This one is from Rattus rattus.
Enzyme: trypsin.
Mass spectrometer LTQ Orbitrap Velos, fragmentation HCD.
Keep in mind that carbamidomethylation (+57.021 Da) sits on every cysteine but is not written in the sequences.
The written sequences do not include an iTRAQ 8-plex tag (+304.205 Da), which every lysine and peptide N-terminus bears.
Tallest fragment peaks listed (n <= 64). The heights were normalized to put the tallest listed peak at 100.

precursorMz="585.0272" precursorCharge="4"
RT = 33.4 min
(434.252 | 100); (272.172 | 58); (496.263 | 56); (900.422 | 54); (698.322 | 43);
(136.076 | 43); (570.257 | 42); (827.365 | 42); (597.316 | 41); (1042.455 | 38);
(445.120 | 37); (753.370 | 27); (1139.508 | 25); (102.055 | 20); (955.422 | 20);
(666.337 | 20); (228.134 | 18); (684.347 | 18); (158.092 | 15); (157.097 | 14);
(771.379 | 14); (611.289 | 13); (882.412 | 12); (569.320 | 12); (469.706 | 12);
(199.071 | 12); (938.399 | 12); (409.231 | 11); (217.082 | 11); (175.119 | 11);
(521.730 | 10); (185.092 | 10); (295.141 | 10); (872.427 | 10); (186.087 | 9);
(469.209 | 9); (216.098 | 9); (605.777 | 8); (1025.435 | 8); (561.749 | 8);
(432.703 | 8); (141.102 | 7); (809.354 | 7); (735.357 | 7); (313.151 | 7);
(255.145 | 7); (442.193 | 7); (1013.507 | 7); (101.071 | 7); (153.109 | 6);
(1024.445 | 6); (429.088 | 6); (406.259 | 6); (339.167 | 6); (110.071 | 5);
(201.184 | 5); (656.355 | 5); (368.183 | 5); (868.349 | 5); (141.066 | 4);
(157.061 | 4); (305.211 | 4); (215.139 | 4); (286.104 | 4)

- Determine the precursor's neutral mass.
  2336.080 Da [(m/z − 1.00728) × 4].

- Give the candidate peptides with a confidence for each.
  EYSSELNAPSQESDSHPR
Match confidence: 99%
Other contenders: n/a

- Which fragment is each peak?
  Q immonium = 101.07; E immonium = 102.06; H immonium = 110.07; Y immonium = 136.08; internal PS-28 = 157.10; y_1-17 = 158.09; y_1 = 175.12; internal PS = 185.09; internal NA = 186.09; internal SE-18 = 199.07; internal SQ = 216.10; internal SE = 217.08; internal LN = 228.13; y_2-17 = 255.15; y_2 = 272.17; internal PSQ-18 = 295.14; tag ion = 305.21; internal PSQ = 313.15; a_1 = 406.26; y_3 = 409.23; b_1 = 434.25; internal PSQE = 442.19; y_8-18(2+) = 469.21; y_8-17(2+) = 469.71; y_4 = 496.26; y_9(2+) = 521.73; y_10-17(2+) = 561.75; a_2 = 569.32; y_10(2+) = 570.26; b_2 = 597.32; y_11(2+) = 605.78; y_5 = 611.29; a_3 = 656.36; b_3-18 = 666.34; b_3 = 684.35; y_6 = 698.32; b_4-18 = 753.37; b_4 = 771.38; y_7-18 = 809.35; y_7 = 827.37; a_5 = 872.43; b_5-18 = 882.41; b_5 = 900.42; y_8-17 = 938.40; y_8 = 955.42; b_6 = 1013.51; y_9-18 = 1024.45; y_9-17 = 1025.44; y_9 = 1042.46; y_10 = 1139.51